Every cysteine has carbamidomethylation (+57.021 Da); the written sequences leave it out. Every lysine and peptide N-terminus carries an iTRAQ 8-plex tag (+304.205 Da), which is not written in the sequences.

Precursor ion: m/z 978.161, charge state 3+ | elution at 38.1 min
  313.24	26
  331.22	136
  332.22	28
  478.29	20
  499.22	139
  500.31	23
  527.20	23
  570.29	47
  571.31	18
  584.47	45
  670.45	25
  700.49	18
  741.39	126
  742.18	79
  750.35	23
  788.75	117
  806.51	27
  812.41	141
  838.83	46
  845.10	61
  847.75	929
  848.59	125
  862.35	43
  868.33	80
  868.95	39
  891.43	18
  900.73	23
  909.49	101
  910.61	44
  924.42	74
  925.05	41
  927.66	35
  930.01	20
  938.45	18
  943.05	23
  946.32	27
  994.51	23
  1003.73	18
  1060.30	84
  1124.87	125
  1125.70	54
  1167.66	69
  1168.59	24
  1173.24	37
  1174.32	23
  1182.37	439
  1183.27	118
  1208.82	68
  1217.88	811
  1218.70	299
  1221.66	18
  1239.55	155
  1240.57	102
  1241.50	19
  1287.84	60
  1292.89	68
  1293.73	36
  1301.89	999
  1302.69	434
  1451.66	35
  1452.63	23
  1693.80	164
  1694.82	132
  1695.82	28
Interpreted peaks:
331.22  y4
499.22  y6
500.31  y6 13C
570.29  y7
571.31  y7 13C
584.47  b9++
700.49  b4
741.39  b12++
788.75  b21+++
812.41  b22+++
847.75  b14++
868.33  b24+++
909.49  y10-H2O
910.61  y10-H2O 13C
994.51  b18-H2O++
1060.30  b19++
1124.87  b20++
1167.66  b9
1168.59  b9 13C
1173.24  b21-H2O++
1182.37  b21++
1217.88  b22++
1239.55  y14
1240.57  y14 13C
1301.89  b24++
1451.66  y16
1452.63  y16 13C
1693.80  b14
1694.82  b14 13C
First choice: RPAAPSAPDSARPDPGASLEDAPAPAGS - 90%
Monoisotopic mass: 2931.4629 Da
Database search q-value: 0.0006
Neutral mass: 2931.461 Da

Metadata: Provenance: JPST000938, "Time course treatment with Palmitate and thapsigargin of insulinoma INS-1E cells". The material is from Rattus rattus. Conditions of this sample: material: INS-1E insulinoma cells; strain: INS-1E. Digestion enzyme: trypsin. Tandem mass spectra were obtained on LTQ Orbitrap Velos by means of CID fragmentation. Fragment m/z values are accurate only to about 0.5.